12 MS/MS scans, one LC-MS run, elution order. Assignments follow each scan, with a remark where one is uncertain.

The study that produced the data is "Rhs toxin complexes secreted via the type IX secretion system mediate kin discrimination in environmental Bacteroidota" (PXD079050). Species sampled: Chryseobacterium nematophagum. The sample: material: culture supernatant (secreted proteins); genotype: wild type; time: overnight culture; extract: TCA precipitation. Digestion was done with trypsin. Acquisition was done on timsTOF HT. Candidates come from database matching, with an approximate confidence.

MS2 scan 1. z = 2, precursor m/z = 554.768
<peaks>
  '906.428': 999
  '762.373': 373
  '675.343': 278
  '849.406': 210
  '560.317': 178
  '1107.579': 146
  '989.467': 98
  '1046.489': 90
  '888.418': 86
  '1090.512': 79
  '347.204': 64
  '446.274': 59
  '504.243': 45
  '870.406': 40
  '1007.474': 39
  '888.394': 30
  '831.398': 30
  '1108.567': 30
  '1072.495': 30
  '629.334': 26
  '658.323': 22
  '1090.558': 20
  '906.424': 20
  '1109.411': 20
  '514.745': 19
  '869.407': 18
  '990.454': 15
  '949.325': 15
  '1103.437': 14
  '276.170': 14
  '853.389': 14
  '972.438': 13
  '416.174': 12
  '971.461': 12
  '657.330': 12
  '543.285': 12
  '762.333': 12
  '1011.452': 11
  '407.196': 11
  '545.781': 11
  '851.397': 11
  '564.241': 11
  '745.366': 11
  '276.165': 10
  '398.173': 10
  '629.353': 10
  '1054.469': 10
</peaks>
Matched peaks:
y2	276.165
y3	347.204
b5-H2O	416.174
y4	446.274
y10++	504.243
y5-NH3	543.285
y5	560.317
y6-H2O	657.330
y6-NH3	658.323
y6	675.343
b8	762.333
y7	762.373
y8-H2O	831.398
y8	849.406
y9-H2O	888.418
y9	906.428
y10-H2O	989.467
y10-NH3	990.454
y10	1007.474
First choice: TTGSSN[Deamidated]NVATR (99%)
Mods: deamidation on N6
Formula: C42H73N15O20
Share of listed intensity explained: 77%

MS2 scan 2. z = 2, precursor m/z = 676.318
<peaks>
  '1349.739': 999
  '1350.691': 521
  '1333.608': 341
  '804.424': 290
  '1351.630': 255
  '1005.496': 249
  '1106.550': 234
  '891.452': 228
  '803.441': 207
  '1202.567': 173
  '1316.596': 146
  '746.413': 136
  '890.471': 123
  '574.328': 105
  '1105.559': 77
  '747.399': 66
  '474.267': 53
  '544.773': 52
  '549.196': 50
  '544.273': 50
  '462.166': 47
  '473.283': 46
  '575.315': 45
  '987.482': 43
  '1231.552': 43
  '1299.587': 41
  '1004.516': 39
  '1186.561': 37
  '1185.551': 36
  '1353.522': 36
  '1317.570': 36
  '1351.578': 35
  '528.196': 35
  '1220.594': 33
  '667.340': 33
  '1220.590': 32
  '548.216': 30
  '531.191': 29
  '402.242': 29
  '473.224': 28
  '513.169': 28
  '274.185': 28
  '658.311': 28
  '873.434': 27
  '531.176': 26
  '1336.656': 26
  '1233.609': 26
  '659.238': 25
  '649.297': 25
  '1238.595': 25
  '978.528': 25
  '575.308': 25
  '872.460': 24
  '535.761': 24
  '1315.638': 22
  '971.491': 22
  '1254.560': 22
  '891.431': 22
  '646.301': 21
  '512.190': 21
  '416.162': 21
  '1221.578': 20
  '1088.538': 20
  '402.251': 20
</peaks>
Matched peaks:
y2	274.185
y3	402.242
b4	462.166
y4	473.283
b5-H2O	531.191
y11-H2O++	544.273
y11-NH3++	544.773
b5	549.196
y5	574.328
b7-H2O	659.238
y7	746.413
y8	803.441
y9-H2O	872.460
y9-NH3	873.434
y9	890.471
y10-NH3	987.482
y10	1004.516
y11-NH3	1088.538
y11	1105.559
y12-H2O	1202.567
y12	1220.590
parent	1351.630
First choice: MN[Deamidated]TNSGATTAQVR (55%); else MNTN[Deamidated]SGATTAQVR (40%)
Source protein: T9SS C-terminal target domain-containing protein (D1632_18005, A0A3M7L8A7)

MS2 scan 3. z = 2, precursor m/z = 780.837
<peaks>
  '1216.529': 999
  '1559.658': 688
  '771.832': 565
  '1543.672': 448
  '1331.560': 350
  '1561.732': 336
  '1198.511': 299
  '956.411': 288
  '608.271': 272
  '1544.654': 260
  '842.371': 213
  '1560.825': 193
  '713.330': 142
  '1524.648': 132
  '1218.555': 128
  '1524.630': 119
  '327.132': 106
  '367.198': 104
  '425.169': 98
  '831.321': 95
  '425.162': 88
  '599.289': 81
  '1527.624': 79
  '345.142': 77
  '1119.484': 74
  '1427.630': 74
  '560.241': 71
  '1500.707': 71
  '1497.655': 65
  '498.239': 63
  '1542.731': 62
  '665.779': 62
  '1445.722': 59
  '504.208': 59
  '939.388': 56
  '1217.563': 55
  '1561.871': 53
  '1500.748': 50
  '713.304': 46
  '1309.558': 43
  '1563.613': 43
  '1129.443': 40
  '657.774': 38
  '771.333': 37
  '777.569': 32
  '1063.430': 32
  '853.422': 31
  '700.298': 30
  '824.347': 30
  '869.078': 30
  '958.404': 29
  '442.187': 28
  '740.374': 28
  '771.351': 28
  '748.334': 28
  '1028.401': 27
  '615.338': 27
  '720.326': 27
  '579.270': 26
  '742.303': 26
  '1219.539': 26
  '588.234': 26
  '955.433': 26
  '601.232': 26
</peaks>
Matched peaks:
b3-H2O	327.132
b3	345.142
y3	367.198
b4-NH3	425.169
b4	442.187
y4	498.239
int. PYNQ[Deamidated]	504.208
y9++	560.241
b5-NH3	588.234
y5	599.289
y11-NH3++	657.774
y6	713.330
parent-H2O++	771.832
y7-H2O	824.347
b7-NH3	831.321
y7	842.371
y8-NH3	939.388
y8	956.411
b9	1063.430
y9	1119.484
y10-H2O	1198.511
y10	1216.529
y11	1331.560
First choice: QTDPYNQ[Deamidated]NTMGYK (99%)
Mods: deamidation on Q7
Formula: C66H97N17O25S
Share of listed intensity explained: 50%

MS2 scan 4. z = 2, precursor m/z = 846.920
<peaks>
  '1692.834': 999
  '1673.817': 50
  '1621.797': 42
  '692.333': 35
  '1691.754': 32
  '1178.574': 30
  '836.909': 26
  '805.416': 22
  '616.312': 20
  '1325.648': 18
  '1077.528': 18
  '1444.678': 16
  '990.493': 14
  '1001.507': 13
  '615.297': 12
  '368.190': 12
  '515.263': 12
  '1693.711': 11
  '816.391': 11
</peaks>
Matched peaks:
b5	368.190
b6	515.263
b7	616.312
y8	692.333
y9	805.416
y11	990.493
b11	1001.507
y12	1077.528
y13	1178.574
y14	1325.648
b17-NH3	1444.678
y18	1621.797
parent	1692.834
First choice: APGAAFTSGQIGSGTGTGR (90%)
Mods: none
Formula: C70H113N23O26
Share of listed intensity explained: 90%
Source protein: T9SS C-terminal target domain-containing protein (D1632_17425, A0A3M7L956)

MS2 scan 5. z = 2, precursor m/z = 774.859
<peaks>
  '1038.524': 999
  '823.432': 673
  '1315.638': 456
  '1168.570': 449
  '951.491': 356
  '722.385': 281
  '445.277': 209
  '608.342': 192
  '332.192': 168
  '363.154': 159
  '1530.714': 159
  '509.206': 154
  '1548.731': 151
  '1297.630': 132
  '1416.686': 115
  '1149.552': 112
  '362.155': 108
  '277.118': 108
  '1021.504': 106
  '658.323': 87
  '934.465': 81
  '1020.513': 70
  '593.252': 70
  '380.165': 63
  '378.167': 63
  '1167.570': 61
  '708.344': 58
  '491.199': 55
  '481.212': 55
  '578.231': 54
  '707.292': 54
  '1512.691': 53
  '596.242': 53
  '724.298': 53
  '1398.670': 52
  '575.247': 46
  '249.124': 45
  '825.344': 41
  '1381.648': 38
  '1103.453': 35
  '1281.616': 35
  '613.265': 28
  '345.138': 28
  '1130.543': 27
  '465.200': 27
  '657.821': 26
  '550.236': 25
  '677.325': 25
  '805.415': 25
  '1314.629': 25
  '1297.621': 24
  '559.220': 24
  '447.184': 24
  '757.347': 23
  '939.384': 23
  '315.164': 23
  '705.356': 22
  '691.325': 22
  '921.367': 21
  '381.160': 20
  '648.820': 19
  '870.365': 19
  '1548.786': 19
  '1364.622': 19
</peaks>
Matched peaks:
y3-NH3	315.164
y3	332.192
b3-H2O	362.155
int. TFE	378.167
b3	380.165
y4	445.277
int. TFES	465.200
a4	481.212
b4-H2O	491.199
b4	509.206
b5-H2O	578.231
b5	596.242
y5	608.342
y11++	658.323
b6	724.298
b7	825.344
y8-H2O	934.465
y9-H2O	1021.504
b9	1103.453
y10	1168.570
y11-H2O	1297.621
y11	1315.638
y12-H2O	1398.670
y12	1416.686
First choice: MTFESQTN[Deamidated]YLNAK picked at isotope +1 (45%)

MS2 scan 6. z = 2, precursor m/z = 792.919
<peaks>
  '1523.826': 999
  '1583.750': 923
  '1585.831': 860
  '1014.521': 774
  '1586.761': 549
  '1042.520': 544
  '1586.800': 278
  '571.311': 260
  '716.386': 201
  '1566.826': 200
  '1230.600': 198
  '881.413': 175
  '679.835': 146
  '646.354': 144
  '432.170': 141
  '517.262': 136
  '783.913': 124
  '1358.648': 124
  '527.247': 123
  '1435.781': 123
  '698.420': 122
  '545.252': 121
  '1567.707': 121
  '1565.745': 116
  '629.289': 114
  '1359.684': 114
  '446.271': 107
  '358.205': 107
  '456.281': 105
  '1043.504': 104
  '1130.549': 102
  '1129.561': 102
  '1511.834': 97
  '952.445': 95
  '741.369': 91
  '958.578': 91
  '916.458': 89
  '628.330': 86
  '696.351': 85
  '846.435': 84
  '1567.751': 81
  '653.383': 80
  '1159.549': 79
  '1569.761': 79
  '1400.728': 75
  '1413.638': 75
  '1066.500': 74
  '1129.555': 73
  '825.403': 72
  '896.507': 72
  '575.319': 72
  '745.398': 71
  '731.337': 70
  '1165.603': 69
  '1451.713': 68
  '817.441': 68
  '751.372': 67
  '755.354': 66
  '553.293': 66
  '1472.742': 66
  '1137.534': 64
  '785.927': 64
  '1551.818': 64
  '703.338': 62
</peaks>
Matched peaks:
y4	446.271
b5	456.281
b6-H2O	553.293
b6	571.311
y5	575.319
y6	646.354
y14++	679.835
parent-H2O++	783.913
y8	846.435
y10	1014.521
y11	1129.555
y12	1230.600
y14	1358.648
First choice: LIGATN[Deamidated]PAEAAEGTIR (99%)
Mods: deamidation on N6
Formula: C67H113N19O25
Share of listed intensity explained: 21%
Source protein: Nucleoside diphosphate kinase (ndk, A0A3M7TFE8)

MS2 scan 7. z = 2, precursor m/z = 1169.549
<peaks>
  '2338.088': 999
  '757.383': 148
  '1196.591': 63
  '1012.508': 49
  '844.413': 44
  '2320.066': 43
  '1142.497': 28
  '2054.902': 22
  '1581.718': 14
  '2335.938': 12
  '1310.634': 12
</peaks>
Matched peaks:
y7	757.383
y8	844.413
y10	1012.508
b10	1142.497
y12	1196.591
y13	1310.634
b15	1581.718
y19	2054.902
parent	2338.088
First choice: GILYYN[Deamidated]DSTNPSPASPPTASER (80%)

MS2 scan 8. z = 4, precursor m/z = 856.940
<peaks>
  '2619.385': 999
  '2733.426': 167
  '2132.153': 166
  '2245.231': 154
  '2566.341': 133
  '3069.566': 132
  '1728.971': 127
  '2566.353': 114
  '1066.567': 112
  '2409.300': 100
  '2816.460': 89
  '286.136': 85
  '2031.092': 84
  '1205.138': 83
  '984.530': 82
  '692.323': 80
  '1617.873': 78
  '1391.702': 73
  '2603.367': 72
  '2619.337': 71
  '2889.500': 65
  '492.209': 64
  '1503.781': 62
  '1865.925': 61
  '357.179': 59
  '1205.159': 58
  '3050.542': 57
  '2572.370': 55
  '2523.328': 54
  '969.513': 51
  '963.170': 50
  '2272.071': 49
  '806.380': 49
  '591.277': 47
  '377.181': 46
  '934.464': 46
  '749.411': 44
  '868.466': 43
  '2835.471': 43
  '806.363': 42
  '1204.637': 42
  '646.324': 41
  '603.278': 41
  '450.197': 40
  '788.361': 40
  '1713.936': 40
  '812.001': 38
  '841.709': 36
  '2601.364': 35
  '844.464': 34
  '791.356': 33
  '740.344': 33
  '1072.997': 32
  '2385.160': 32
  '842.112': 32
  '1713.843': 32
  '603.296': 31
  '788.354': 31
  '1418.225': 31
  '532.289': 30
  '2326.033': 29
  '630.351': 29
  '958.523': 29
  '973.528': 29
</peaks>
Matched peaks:
b3	286.136
b4	357.179
int. AAYA	377.181
int. YATN	450.197
b6	591.277
b7	692.323
b8-H2O	788.354
b8	806.363
y9	984.530
y19++	1066.567
y21++	1204.637
y21++ isotope	1205.138
y13	1503.781
y18	2031.092
y19	2132.153
y20	2245.231
y23-H2O	2601.364
y23	2619.385
y24	2733.426
y25-H2O	2816.460
y27-H2O	3050.542
First choice: VDAAYATNPNYITSDVIIIDKYPGKGNQ[Deamidated]NLR (35%); else VDAAYATNPNYITSDVIIIDKYPGKGNQN[Deamidated]LR (25%); else VDAAYATNPNYITSDVIIIDKYPGKGN[Deamidated]QNLR (25%)
Source protein: RagB/SusD family nutrient uptake outer membrane protein (D1632_03600, A0A3M7LG37)

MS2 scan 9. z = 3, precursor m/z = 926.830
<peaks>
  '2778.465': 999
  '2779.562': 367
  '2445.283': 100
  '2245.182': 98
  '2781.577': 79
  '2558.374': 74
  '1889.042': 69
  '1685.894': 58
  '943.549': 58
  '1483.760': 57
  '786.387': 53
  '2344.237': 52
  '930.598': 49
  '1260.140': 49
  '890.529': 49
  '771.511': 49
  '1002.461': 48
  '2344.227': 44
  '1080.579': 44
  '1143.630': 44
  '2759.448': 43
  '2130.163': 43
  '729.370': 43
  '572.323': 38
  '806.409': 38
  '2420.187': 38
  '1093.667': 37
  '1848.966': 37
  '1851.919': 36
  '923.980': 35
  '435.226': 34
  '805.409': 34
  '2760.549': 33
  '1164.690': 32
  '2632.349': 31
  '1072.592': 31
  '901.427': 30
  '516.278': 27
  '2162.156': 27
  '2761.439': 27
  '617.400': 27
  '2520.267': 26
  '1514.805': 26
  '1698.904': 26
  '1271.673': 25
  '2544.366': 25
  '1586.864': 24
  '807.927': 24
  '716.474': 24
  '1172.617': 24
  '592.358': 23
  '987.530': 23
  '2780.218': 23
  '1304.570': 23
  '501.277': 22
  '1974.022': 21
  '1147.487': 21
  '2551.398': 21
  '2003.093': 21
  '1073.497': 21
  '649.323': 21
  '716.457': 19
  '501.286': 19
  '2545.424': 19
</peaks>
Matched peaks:
b4	435.226
b5-H2O	516.278
y11++	572.323
b6	649.323
y7	771.511
b8	805.409
y9	943.549
y18++	987.530
y10	1072.592
b10	1080.579
y11	1143.630
y22++	1172.617
b24++	1260.140
y14	1514.805
y16	1698.904
y18	1974.022
y20	2130.163
y21	2245.182
y22	2344.237
b23	2420.187
y23	2445.283
y24	2558.374
b25	2632.349
parent	2778.465
First choice: GYLTVDGVKFPSEIEAEGN[Deamidated]GQKVVIK (98%)
Mods: deamidation on N19
Formula: C125H200N30O41
Share of listed intensity explained: 54%

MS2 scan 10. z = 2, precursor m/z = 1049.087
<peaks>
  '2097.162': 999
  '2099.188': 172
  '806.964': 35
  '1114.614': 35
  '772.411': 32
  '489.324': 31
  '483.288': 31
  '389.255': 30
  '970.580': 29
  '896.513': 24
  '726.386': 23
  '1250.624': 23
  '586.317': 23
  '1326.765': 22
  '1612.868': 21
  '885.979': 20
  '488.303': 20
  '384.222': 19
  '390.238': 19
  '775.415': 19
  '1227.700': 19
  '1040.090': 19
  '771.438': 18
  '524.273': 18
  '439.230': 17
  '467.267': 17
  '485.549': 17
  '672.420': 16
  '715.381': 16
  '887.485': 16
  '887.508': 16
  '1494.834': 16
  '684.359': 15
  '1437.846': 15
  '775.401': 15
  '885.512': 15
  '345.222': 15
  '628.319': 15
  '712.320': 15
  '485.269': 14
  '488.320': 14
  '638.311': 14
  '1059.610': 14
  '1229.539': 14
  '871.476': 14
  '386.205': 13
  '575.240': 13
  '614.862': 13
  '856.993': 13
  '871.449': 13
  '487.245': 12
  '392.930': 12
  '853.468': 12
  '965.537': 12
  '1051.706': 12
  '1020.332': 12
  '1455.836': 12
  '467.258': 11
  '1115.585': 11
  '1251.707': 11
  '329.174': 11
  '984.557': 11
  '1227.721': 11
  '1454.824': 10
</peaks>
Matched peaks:
b5	386.205
y4	389.255
b6-H2O	467.258
b6	485.269
y5	488.320
y6-NH3	586.317
y17++	771.438
y18++	806.964
y9	887.485
b12-H2O	965.537
parent-H2O++	1040.090
y12	1114.614
y13	1227.700
y14	1326.765
y16	1454.824
y16 isotope	1455.836
b18	1494.834
parent	2097.162
First choice: GTAVGVASGAVIGGILGNN[Deamidated]VGKGK (75%); else GTAVGVASGAVIGGILGN[Deamidated]NVGKGK (10%)
Source protein: Glycine zipper 2TM domain-containing protein (D1631_14620, A0A3M7LBG9)

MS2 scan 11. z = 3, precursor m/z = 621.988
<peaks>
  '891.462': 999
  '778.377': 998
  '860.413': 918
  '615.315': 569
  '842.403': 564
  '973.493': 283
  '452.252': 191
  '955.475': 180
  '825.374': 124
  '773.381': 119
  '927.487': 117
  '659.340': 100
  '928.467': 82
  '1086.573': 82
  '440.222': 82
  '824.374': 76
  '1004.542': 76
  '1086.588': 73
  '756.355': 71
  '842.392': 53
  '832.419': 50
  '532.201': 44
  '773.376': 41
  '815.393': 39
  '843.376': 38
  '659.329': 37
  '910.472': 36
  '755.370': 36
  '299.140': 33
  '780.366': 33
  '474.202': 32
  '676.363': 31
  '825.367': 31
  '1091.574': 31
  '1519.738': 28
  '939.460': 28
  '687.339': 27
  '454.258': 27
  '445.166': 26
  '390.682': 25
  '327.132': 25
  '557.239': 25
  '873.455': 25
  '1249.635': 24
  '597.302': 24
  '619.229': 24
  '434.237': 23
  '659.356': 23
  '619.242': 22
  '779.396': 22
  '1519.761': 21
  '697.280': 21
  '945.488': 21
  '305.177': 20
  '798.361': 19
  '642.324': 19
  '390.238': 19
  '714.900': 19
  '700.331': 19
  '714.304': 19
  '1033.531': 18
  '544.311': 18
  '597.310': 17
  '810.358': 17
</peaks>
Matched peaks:
int. YY-CO	299.140
y3	305.177
int. YY	327.132
int. ILY	390.238
y4-H2O	434.237
int. LYY	440.222
int. SQDN	445.166
y4	452.252
int. YYF	474.202
b5	544.311
y5-H2O	597.302
y5	615.315
b6	659.340
b7-H2O	755.370
b7-NH3	756.355
b7	773.381
y6	778.377
a8	832.419
b8-H2O	842.403
b8-NH3	843.376
b8	860.413
y7-H2O	873.455
y7	891.462
b9-H2O	955.475
b9	973.493
y8	1004.542
b10	1086.573
y9	1091.574
b11	1249.635
First choice: KLSSQDNSILYYFTGK (99%)
Mods: none
Formula: C85H130N20O27
Share of listed intensity explained: 82%
Source protein: Uncharacterized protein (D1632_15940, A0A3M7LA08)

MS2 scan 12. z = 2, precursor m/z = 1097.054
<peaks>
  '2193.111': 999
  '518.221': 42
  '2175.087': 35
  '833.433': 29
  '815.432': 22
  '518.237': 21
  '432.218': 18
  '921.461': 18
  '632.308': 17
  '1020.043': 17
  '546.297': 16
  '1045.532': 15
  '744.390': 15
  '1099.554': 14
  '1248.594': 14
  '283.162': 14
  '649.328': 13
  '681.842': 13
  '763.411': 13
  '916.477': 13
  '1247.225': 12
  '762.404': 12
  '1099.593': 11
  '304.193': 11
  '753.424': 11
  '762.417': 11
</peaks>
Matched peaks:
y3	432.218
b5-H2O	518.221
b6	649.328
b7-H2O	744.390
b7	762.404
b8-H2O	815.432
b8	833.433
y8	916.477
y9	1045.532
parent	2193.111
First choice: DYLGSILAISDEAGN[Deamidated]KLEQR (55%); else DYLGSILAISDEAGNKLEQ[Deamidated]R (20%)